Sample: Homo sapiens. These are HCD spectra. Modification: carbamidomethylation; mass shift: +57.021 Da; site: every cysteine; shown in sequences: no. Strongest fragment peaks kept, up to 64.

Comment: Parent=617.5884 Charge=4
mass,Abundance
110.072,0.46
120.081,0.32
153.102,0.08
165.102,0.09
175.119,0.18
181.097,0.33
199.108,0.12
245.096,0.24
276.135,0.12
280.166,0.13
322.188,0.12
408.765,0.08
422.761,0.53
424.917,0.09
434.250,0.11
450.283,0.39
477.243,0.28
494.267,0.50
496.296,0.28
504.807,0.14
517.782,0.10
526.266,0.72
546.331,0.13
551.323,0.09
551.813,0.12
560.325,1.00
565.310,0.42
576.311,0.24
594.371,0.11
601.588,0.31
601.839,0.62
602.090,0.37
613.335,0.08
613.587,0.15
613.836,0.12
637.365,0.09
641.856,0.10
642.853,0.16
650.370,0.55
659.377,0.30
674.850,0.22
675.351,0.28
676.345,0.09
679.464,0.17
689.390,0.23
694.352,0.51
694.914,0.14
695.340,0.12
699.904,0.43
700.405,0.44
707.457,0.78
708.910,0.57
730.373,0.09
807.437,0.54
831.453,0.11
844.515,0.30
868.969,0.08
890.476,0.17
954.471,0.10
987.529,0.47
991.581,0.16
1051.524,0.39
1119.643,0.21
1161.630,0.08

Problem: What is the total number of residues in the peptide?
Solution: Residues: 20.

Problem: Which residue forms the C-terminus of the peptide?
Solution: Residue: arginine (R).

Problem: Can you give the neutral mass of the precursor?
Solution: Neutral mass: 2466.324 Da; formula: (m/z − 1.00728) × 4.

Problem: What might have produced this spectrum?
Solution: QIRPVIHFQPTVPM[+15.9949]LEDKFR
Conf.: almost certain, 99%

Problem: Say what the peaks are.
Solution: 560.325 -> b9++, 707.457 -> b6, 526.266 -> y8++, 601.839 -> prec-CH4SO++++ M+1, 708.910 -> b12++, 650.370 -> b11-H2O++, 807.437 -> y6, 422.761 -> b7++, 694.352 -> y5, 494.267 -> y8-CH4SO++, 987.529 -> y8-CH4SO, 110.072 -> imm(H), 700.405 -> b12-H2O++ M+1, 699.904 -> b12-H2O++, 565.310 -> y4, 1051.524 -> y8, 450.283 -> y3, 602.090 -> prec-CH4SO++++ M+2, 181.097 -> internal PT-H2O, 120.081 -> imm(F), 601.588 -> prec-CH4SO++++, 844.515 -> b7, 659.377 -> b11++, 496.296 -> b8++, 675.351 -> y11++ M+1, 245.096 -> internal PM[+15.9949], 674.850 -> y11++, 1119.643 -> b9, 175.119 -> y1, 679.464 -> a6, 890.476 -> y7-CH4SO, 642.853 -> y11-CH4SO++, 991.581 -> b8, 613.587 -> prec-NH3++++ M+1, 551.813 -> b9-NH3++, 322.188 -> y2, 199.108 -> internal PT, 276.135 -> internal FQ, 613.836 -> prec-NH3++++ M+2, 594.371 -> b5, 954.471 -> y7, 730.373 -> y12-NH3++, 551.323 -> b9-H2O++, 676.345 -> y5-H2O, 1161.630 -> y19-NH3++, 613.335 -> prec-NH3++++

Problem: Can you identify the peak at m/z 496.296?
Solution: Identity of m/z 496.296: b8++ - the first 8 residues (QIRPVIHF), charge 2+.

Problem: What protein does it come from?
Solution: Transmembrane protein 266 (TMEM266, Q2M3C6), residues 489 to 508.

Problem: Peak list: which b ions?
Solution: b5, b6, b7, b8, b9, b11 and b12.